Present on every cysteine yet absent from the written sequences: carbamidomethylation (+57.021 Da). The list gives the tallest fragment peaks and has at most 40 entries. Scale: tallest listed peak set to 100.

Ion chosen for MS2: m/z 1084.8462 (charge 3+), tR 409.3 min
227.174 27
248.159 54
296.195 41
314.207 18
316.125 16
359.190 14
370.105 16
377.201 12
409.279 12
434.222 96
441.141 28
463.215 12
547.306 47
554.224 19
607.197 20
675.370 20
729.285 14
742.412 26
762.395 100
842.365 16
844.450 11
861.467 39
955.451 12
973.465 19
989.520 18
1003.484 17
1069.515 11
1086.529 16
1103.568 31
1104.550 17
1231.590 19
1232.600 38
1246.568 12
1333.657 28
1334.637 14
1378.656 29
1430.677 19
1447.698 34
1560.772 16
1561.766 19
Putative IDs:
* IISIGEDNMICMWEINTENQVSQLGETK (confidence 0.99)
PTMs: only the fixed ones
Backbone bonds with an ion: 18 of 27
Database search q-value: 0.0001
Protein match: Lethal giant larvae homologue 2 domain-containing protein (TRIADDRAFT_31093, B3S8G3)
Residues: 63-90
Precursor neutral mass: 3251.517 Da
Residues the ladder does not order: I4-M9, M12-E14, T27-K28
Annotation: 248.159: y2; 377.201: y3; 434.222: y4; 547.306: y5; 675.370: y6; 762.395: y7; 861.467: y8; 989.520: y9; 1103.568: y10; 1232.600: y11; 1333.657: y12; 1447.698: y13; 1560.772: y14; 227.174: b2; 314.207: b3; 973.465: b9; 1086.529: b10; 1246.568: b11; 359.190: y3-H2O; 844.450: y8-NH3; 1430.677: y13-NH3; 296.195: b3-H2O; 409.279: b4-H2O; 955.451: b9-H2O; 1069.515: b10-NH3; 316.125: int(WE); 607.197: int(CMWE); 1561.766: y14 13C
Looks chimeric with: FSLDLDVFDLCTPELQQK [z=2] - 463.215: b4; 1003.484: y8; 1231.590: y10; 1378.656: y11

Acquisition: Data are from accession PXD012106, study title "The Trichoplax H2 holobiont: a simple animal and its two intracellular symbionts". Sample from Trichoplax sp. H2. Experimental condition: material: whole animals. Proteolysis: trypsin. Acquisition: HCD on Q Exactive.